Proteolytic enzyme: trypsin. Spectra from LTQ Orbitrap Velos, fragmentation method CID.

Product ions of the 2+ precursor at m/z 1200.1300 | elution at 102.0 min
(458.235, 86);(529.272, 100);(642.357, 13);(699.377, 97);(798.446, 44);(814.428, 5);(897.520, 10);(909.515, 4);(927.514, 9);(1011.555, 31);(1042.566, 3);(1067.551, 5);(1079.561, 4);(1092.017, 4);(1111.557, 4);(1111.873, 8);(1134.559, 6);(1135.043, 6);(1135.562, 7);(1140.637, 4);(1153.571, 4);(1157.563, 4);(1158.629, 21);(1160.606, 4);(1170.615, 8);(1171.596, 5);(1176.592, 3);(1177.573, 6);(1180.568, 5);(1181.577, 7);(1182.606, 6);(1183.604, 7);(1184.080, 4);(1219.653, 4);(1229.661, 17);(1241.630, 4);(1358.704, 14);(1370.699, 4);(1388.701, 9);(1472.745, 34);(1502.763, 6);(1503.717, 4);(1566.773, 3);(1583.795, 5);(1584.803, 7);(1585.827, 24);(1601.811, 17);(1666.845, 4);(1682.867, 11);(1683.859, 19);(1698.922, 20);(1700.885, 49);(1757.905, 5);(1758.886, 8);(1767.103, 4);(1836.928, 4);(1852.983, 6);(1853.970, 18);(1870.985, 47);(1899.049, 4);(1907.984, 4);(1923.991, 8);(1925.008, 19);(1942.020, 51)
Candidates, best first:
* LQSGDTVLLNEAFNVVGLAPGER (confident)
Calculated monoisotopic mass: 2398.2492 Da; Neutral mass: 2398.245 Da
Matched peaks:
y4: 458.235
y5: 529.272
y6: 642.357
y7: 699.377
y8: 798.446
b8: 814.428
y9: 897.520
b9: 927.514
y10: 1011.555
y21²⁺: 1079.561
b11-NH3: 1153.571
y11: 1158.629
y12: 1229.661
b12: 1241.630
y13: 1358.704
b13-H2O: 1370.699
b13: 1388.701
y14: 1472.745
b15-H2O: 1583.795
b15-NH3: 1584.803
y15: 1585.827
b15: 1601.811
b16-H2O: 1682.867
b16-NH3: 1683.859
y16: 1698.922
b16: 1700.885
b17: 1757.905
b18-H2O: 1852.983
b18-NH3: 1853.970
b18: 1870.985
y18: 1899.049
b19-NH3: 1925.008
b19: 1942.020